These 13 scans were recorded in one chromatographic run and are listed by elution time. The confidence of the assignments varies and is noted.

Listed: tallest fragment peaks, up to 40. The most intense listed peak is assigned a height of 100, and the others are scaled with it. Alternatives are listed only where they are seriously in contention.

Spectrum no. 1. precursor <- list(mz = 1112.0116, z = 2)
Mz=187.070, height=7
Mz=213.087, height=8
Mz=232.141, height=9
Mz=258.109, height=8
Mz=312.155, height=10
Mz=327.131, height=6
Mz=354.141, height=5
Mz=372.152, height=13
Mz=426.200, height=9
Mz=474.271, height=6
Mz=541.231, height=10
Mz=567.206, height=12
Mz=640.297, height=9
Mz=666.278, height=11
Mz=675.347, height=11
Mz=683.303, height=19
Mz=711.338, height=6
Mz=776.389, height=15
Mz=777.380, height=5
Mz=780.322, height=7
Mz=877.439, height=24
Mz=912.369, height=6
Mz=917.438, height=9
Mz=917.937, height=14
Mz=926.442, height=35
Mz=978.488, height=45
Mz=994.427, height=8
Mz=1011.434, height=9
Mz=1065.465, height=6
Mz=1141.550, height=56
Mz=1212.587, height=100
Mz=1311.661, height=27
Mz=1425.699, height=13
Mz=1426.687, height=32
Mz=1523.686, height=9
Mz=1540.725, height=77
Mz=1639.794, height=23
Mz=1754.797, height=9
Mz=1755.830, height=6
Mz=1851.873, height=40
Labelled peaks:
232.14  y2
474.27  y4
675.35  y6
776.39  y7
877.44  y8
978.49  y9
1141.55  y10
1212.59  y11
1311.66  y12
1425.70  y13
1540.73  y14
1639.79  y15
1851.87  y17
926.44  y17 2+
187.07  b2
258.11  b3
372.15  b4
683.30  b7
912.37  b9
1011.43  b10
1523.69  y14-NH3
917.44  y17-H2O 2+
354.14  b4-H2O
567.21  b6-NH3
666.28  b7-NH3
780.32  b8-H2O
213.09  int PD
312.16  int PDV
327.13  int NPD
426.20  int NPDV
640.30  int PDVN(deam)NV
917.94  y17-H2O 2+ M+1
Peptide call: ADANPDVN(deam)NVAYTTTSNQ(deam)LGR
Certainty: weak
Could also be: ADANPDVNN(deam)VAYTTTSNQ(deam)LGR, very weak; ADANPDVN(deam)NVAYTTTSN(deam)QLGR, very weak
The site of the modification is ambiguous.

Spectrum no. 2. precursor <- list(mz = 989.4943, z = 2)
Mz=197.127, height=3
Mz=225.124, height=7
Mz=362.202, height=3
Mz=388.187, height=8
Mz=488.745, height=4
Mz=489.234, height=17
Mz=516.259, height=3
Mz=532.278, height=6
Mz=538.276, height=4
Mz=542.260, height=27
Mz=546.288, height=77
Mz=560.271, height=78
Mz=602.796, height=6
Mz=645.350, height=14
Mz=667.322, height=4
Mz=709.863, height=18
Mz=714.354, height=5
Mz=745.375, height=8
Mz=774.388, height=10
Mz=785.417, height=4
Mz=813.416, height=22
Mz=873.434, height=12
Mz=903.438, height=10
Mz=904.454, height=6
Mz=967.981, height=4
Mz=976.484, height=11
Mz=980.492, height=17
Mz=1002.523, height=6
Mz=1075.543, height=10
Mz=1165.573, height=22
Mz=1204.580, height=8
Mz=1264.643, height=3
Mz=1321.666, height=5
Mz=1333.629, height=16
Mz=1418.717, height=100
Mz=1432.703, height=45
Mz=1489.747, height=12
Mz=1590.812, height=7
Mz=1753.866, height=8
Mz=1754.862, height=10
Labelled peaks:
362.20  y3
546.29  y5
645.35  y6
774.39  y7
903.44  y8
1002.52  y9
1165.57  y10
1264.64  y11
1321.67  y12
1418.72  y13
709.86  y13 2+
1489.75  y14
745.38  y14 2+
1590.81  y15
1753.87  y16
225.12  b2
388.19  b3
489.23  b4
560.27  b5
714.35  b7
813.42  b8
976.48  b9
1075.54  b10
1204.58  b11
1333.63  b12
1432.70  b13
542.26  b5-H2O
197.13  a2
532.28  a5
785.42  a8
980.49  prec-H2O 2+
1754.86  y16 M+1
Peptide call: (+26)-PTYTAPGVYVEEVPSSQK
Certainty: strong
Precursor mass error: +0.5 ppm

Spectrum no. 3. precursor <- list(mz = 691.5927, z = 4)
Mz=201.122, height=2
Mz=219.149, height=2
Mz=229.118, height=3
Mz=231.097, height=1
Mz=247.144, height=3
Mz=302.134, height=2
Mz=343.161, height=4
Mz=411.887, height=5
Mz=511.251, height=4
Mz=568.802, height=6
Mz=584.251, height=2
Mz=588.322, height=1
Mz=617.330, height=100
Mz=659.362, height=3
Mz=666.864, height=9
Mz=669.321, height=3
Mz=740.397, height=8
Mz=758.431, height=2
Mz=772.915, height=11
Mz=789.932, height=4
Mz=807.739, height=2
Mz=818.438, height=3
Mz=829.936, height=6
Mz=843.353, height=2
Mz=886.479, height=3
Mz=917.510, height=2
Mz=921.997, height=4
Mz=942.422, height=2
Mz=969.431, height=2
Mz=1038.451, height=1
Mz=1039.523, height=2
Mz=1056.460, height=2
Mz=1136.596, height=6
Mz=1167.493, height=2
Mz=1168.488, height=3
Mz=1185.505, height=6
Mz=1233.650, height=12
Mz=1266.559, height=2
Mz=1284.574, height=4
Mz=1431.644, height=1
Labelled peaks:
588.32  y5
659.36  y6
758.43  y7
1136.60  y11
568.80  y11 2+
1233.65  y12
617.33  y12 2+
411.89  y12 3+
666.86  y13 2+
740.40  y14 2+
789.93  y15 2+
807.74  y24 3+
229.12  b2
343.16  b3
511.25  b5
669.32  b7
969.43  b10
1056.46  b11
1185.51  b12
1284.57  b13
1431.64  b14
1038.45  b11-H2O
1167.49  b12-H2O
1168.49  b12-NH3
1266.56  b13-H2O
201.12  a2
219.15  int VF-CO
247.14  int VF
Peptide call: VENPAGTN(deam)GQSEVFVPPSGHVAGVWAR
Certainty: moderate
Could also be: VENPAGTNGQ(deam)SEVFVPPSGHVAGVWAR, very weak
The site of the modification is ambiguous.

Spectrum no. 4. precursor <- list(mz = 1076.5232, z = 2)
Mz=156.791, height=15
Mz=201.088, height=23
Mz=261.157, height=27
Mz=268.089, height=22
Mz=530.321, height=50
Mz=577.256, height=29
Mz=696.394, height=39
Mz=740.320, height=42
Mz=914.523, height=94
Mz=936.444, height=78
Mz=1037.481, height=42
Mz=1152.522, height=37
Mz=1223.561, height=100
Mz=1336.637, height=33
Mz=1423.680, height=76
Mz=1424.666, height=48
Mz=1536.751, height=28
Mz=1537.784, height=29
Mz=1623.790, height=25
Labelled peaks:
261.16  y2
577.26  y5
740.32  y6
936.44  y8
1037.48  y9
1152.52  y10
1223.56  y11
1336.64  y12
1423.68  y13
1536.75  y14
1623.79  y15
201.09  b2
Peptide call: AELNTSLSLAN(deam)TPVYSNN(deam)NK
Certainty: moderate
Could also be: AELNTSLSLAN(deam)TPVYSN(deam)NNK, very weak
The site of the modification is ambiguous.

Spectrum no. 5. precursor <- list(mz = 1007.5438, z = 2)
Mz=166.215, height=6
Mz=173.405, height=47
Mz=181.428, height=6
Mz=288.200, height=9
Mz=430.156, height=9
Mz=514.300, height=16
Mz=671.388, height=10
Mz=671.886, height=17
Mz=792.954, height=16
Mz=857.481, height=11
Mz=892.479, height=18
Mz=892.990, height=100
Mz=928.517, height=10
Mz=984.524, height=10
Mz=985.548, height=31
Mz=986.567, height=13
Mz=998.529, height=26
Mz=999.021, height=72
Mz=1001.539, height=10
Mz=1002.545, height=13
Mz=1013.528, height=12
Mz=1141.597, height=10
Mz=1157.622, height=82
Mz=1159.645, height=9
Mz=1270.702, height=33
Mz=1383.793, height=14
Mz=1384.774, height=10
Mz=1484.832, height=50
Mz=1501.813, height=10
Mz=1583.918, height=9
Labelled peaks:
288.20  y2
514.30  y4
1157.62  y10
1270.70  y11
1383.79  y12
1484.83  y13
1583.92  y14
928.52  y17 2+
857.48  b9
998.53  prec-H2O 2+
999.02  prec-NH3 2+
Peptide call: SAGNTVTLIGN(deam)LTKEPELR
Certainty: weak

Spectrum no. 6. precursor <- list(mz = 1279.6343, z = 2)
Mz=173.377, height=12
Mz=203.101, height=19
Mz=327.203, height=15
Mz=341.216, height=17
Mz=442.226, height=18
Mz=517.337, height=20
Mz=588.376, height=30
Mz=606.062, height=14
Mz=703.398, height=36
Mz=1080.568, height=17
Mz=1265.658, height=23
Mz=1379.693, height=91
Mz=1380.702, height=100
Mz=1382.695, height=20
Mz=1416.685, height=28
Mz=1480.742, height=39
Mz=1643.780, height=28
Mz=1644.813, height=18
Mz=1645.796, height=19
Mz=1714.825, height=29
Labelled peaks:
517.34  y5
588.38  y6
703.40  y7
1080.57  y10
1265.66  y12
1379.69  y13
1480.74  y14
1643.78  y15
1714.83  y16
341.22  b3
1380.70  y13 M+1
Peptide call: NLLTSESVAYTNGQN(deam)YVN(deam)ATGLVK
Certainty: moderate
Could also be: NLLTSESVAYTNGQ(deam)NYVN(deam)ATGLVK, very weak; NLLTSESVAYTN(deam)GQNYVN(deam)ATGLVK, very weak
The site of the modification is ambiguous.

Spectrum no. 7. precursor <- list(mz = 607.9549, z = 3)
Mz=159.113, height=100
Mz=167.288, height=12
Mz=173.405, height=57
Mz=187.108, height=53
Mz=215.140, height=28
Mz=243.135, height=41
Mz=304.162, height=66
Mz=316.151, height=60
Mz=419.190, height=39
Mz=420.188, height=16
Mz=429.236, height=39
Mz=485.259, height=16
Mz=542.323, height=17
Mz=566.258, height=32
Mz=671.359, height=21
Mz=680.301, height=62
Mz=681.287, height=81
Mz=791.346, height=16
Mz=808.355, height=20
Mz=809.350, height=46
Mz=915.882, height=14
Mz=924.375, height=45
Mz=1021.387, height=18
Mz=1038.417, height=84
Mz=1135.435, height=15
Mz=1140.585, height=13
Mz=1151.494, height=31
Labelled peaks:
304.16  y2
419.19  y3
566.26  y4
680.30  y5
809.35  y6
924.38  y7
1038.42  y8
1151.49  y9
187.11  b2
316.15  b3
429.24  b4
542.32  b5
671.36  b6
1021.39  y8-NH3
159.11  a2
215.14  int EI-CO
243.14  int EI
485.26  int EILE
Peptide call: SVEILELNDQ(deam)NFDER
Certainty: moderate
Could also be: SVEILELNDQN(deam)FDER, very weak
The site of the modification is ambiguous.

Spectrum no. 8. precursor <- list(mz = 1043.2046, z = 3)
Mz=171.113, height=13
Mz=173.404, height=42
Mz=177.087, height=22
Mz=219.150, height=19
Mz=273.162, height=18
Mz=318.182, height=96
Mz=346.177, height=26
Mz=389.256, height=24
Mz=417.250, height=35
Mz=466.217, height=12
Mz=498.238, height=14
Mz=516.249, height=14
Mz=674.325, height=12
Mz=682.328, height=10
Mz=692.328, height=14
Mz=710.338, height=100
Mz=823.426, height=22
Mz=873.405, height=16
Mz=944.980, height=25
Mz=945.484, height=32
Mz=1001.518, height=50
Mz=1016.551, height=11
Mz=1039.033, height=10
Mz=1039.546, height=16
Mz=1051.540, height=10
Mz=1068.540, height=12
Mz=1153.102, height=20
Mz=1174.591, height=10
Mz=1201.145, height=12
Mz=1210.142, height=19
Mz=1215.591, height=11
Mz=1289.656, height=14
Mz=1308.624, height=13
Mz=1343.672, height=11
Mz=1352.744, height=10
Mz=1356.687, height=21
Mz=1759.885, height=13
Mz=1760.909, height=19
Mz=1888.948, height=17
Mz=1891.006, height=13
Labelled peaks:
177.09  y2
466.22  y5
710.34  y7
823.43  y8
1051.54  y10
171.11  b2
318.18  b3
417.25  b4
1289.66  b13
1039.03  b20 2+
1153.10  b22 2+
692.33  y7-H2O
1201.15  b23-NH3 2+
389.26  a4
346.18  int PFT
Peptide call: AVFVPNASYSGPVKPSLSQFVELPFTSTSA
Certainty: strong
Formula: C145H219N33O44 | Precursor mass error: +0.2 ppm

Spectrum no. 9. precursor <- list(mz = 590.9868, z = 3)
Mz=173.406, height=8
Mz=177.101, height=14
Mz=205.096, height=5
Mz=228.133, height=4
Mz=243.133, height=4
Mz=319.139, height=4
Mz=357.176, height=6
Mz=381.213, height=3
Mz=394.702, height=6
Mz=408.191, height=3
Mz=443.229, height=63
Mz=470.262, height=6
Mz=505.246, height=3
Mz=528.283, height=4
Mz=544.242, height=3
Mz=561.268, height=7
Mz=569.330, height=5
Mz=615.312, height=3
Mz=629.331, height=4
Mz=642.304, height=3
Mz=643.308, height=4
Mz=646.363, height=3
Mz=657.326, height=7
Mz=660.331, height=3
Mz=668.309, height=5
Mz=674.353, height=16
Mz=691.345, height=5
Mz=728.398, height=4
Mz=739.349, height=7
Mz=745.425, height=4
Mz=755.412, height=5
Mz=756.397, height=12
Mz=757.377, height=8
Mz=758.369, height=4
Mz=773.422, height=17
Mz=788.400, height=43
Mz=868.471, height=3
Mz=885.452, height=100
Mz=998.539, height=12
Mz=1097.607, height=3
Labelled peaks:
381.21  y3
528.28  y4
691.35  y5
788.40  y6
394.70  y6 2+
885.45  y7
443.23  y7 2+
998.54  y8
1097.61  y9
205.10  b2
319.14  b3
561.27  b5
674.35  b6
773.42  b7
544.24  b5-NH3
657.33  b6-NH3
755.41  b7-H2O
756.40  b7-NH3
177.10  a2
745.43  a7
228.13  int NL
243.13  int LQ(deam)
357.18  int NLQ(deam)
408.19  int PYF
470.26  int NLQ(deam)L
505.25  int PPYF
668.31  int PPYFY
739.35  int PPYFYA
Peptide call: GFNLQ(deam)LVLPPYFYAK
Certainty: moderate
Could also be: GFN(deam)LQLVLPPYFYAK, very weak
The site of the modification is ambiguous.

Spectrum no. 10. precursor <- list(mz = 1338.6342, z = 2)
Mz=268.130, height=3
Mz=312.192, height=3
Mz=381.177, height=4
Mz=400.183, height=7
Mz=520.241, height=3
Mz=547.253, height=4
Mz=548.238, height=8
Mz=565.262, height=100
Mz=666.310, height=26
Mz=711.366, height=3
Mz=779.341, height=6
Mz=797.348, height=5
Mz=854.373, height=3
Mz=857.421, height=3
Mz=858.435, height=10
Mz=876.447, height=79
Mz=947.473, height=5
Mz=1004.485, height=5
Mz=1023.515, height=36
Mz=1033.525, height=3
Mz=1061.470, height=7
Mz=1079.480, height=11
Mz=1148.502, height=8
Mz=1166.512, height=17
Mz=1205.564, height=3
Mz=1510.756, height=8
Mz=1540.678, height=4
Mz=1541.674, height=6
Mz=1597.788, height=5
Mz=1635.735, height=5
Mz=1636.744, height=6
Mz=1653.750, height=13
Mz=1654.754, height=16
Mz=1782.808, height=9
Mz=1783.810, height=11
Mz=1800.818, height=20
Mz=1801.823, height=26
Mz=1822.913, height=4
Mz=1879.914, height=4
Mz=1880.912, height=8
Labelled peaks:
381.18  y3
565.26  y5
666.31  y6
876.45  y8
1023.52  y9
1510.76  y13
1597.79  y14
1822.91  y17
1879.91  y18
797.35  b8
854.37  b9
1079.48  b12
1166.51  b13
1540.68  b16
1653.75  b17
1800.82  b18
547.25  y5-H2O
548.24  y5-NH3
858.44  y8-H2O
779.34  b8-H2O
1061.47  b12-H2O
1148.50  b13-H2O
1635.74  b17-H2O
1636.74  b17-NH3
1782.81  b18-H2O
1783.81  b18-NH3
312.19  int PLT
400.18  int PSTN
1541.67  b16 M+1
1654.75  b17 M+1
1801.82  b18 M+1
1880.91  y18 M+1
Peptide call: GGTAYFAEGPGASPNYIFPLTPSTNF
Certainty: strong
Formula: C125H174N28O38 | Precursor mass error: -0.2 ppm

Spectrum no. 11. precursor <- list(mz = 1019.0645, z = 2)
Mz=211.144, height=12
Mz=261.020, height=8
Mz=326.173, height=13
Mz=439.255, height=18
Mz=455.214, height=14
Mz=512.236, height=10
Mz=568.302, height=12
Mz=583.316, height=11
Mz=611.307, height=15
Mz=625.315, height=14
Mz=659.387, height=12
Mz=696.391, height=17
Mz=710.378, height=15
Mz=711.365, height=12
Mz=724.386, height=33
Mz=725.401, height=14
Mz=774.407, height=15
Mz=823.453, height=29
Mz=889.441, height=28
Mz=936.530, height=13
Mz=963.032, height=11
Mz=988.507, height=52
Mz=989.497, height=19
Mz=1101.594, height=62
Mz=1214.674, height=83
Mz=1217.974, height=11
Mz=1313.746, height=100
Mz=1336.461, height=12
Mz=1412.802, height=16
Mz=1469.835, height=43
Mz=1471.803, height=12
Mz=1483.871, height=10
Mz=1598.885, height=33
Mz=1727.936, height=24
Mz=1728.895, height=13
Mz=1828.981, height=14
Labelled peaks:
659.39  y6
774.41  y7
889.44  y8
988.51  y9
1101.59  y10
1214.67  y11
1313.75  y12
1412.80  y13
1469.84  y14
1598.89  y15
1727.94  y16
211.14  b2
439.26  b4
568.30  b5
625.32  b6
724.39  b7
823.45  b8
936.53  b9
696.39  a7
326.17  int PVE
455.21  int PVEQ(deam)
512.24  int PVEQ(deam)G
611.31  int PVEQ(deam)GV
Peptide call: LPVEQ(deam)GVVILVDDVIQSGR
Certainty: very strong
Formula: C90H153N23O30 | Precursor mass error: -0.5 ppm

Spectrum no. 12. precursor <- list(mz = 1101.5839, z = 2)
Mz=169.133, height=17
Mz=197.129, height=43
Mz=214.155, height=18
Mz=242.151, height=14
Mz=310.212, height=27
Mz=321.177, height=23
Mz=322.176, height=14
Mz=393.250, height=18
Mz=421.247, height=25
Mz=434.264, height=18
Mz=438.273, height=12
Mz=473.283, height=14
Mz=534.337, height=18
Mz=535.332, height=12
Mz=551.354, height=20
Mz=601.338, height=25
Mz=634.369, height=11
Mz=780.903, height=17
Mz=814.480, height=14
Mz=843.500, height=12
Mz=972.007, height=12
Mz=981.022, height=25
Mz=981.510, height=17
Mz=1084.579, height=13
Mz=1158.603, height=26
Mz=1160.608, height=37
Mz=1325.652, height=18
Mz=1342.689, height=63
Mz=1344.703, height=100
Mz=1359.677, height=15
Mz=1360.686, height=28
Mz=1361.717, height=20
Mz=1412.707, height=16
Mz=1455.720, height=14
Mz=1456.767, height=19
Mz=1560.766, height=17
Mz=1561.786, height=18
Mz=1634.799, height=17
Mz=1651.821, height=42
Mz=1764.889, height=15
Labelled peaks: -
Peptide call: no peptide assigned

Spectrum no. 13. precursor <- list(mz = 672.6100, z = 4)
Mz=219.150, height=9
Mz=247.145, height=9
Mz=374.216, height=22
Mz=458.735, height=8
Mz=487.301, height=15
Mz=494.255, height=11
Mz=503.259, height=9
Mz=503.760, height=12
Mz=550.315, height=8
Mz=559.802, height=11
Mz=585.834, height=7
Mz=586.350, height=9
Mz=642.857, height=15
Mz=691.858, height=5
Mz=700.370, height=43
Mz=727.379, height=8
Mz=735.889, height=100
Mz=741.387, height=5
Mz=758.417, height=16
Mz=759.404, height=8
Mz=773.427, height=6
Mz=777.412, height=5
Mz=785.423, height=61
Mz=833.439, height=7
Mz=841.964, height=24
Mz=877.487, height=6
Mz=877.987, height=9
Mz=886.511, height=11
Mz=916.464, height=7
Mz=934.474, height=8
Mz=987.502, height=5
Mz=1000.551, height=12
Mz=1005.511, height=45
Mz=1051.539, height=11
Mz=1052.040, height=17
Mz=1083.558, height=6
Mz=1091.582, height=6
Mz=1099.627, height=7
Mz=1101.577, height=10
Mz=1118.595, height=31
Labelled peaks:
374.22  y4
487.30  y5
758.42  y8
886.51  y9
1000.55  y10
1099.63  y11
550.32  y11 2+
585.83  y12 2+
642.86  y13 2+
700.37  y14 2+
735.89  y15 2+
785.42  y16 2+
841.96  y17 2+
877.49  y18 2+
1091.58  y22 2+
247.15  b2
934.47  b8
1005.51  b9
503.26  b9 2+
1118.60  b10
559.80  b10 2+
1051.54  b20 2+
741.39  y8-NH3
691.86  y14-NH3 2+
727.38  y15-NH3 2+
916.46  b8-H2O
458.74  b8-H2O 2+
987.50  b9-H2O
494.26  b9-H2O 2+
1101.58  b10-NH3
219.15  a2
877.99  y18 2+ M+1
1052.04  b20 2+ M+1
Peptide call: VFMKPETTALVAN(deam)NAVNKGDVLGAAR
Certainty: strong
Could also be: VFMKPETTALVANN(deam)AVNKGDVLGAAR, very weak
The site of the modification is ambiguous.
Formula: C117H195N33O37S | Precursor mass error: -0.1 ppm

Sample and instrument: Origin (species): Ferrimicrobium acidiphilum DSM 19497. Sample details: strain: DSM 19497; material: cells. Digestion: trypsin. Precursors were fragmented using HCD; instrument: Orbitrap Fusion.